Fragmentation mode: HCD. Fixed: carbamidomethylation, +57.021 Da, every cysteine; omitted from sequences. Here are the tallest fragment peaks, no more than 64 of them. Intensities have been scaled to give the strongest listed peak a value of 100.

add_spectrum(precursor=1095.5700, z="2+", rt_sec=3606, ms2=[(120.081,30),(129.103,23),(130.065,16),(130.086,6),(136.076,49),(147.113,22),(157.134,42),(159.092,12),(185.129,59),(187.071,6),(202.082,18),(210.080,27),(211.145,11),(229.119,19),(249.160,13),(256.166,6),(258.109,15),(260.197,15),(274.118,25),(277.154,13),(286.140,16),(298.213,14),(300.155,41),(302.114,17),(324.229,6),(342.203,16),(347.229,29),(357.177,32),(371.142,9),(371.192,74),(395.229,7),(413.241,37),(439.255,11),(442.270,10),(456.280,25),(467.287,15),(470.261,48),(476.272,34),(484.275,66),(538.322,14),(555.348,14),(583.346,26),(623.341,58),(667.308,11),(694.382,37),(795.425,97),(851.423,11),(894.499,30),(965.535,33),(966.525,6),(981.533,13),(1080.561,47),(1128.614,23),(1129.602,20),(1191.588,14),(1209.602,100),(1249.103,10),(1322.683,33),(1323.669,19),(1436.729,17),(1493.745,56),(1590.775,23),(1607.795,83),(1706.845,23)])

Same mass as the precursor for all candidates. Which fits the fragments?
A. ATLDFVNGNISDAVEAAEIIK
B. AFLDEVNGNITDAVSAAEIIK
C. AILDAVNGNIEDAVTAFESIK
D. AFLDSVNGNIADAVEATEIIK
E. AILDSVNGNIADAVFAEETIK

Best fit: C

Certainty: 0.99
Peaks accounted for:
  120.081 immonium F
  129.103 y1-H2O
  130.086 y1-NH3
  147.113 y1
  157.134 a2
  185.129 b2
  187.071 internal DA
  229.119 internal LD
  260.197 y2
  286.140 internal DAV
  298.213 b3
  300.155 internal LDA
  342.203 internal ILD
  347.229 y3
  357.177 internal NIE
  395.229 b4-H2O
  413.241 b4
  456.280 a5
  476.272 y4
  484.275 b5
  555.348 a6
  583.346 b6
  623.341 y5
  694.382 y6
  795.425 y7
  851.423 b9-NH3
  894.499 y8
  965.535 y9
  981.533 b10
  1080.561 y10
  1191.588 y11-H2O
  1209.602 y11
  1322.683 y12
  1436.729 y13
  1493.745 y14
  1590.775 y15-NH3
  1607.795 y15
  1706.845 y16